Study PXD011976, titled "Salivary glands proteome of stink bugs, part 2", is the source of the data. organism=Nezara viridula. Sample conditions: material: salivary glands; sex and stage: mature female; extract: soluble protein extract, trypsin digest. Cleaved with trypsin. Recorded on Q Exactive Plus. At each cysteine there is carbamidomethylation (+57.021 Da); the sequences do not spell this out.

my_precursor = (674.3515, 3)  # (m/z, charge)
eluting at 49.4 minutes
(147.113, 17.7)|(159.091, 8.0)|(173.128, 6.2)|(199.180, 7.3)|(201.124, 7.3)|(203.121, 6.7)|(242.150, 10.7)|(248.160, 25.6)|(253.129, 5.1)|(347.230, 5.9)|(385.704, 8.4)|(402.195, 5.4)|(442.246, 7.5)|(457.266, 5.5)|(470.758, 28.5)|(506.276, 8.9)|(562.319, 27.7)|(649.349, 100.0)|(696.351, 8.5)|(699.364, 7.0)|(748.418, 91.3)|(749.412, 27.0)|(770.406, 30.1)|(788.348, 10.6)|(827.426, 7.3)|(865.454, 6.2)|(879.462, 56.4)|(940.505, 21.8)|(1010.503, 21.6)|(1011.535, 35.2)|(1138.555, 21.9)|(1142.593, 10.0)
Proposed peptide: LSEQQLALGAMMVSSQVTK
Reliability: near certain, 99%
Modifications: none
Monoisotopic mass: 2020.0333 Da
Intensity explained: 78%
Cleavages seen: 13 of 18
From protein: Putative rRNA methyltransferase (NEZAVI_LOCUS13725, A0A9P0HP89)
Taxon: Nezara viridula
Precursor neutral mass: 2020.033 Da
Peaks accounted for:
- 147.113: y1 +K
- 248.160: y2 +T
- 347.230: y3 +V
- 562.319: y5 +SQ
- 649.349: y6 +S
- 748.418: y7 +V
- 879.462: y8 +M
- 1010.503: y9 +M
- 1138.555: y11 +GA
- 201.124: b2 +LS
- 699.364: b6
- 770.406: b7 +A
- 940.505: b9 +LG
- 1011.535: b10 +A
- 1142.593: b11 +M
- 173.128: a2
- 242.150: internal-QL
- 402.195: internal-VSSQ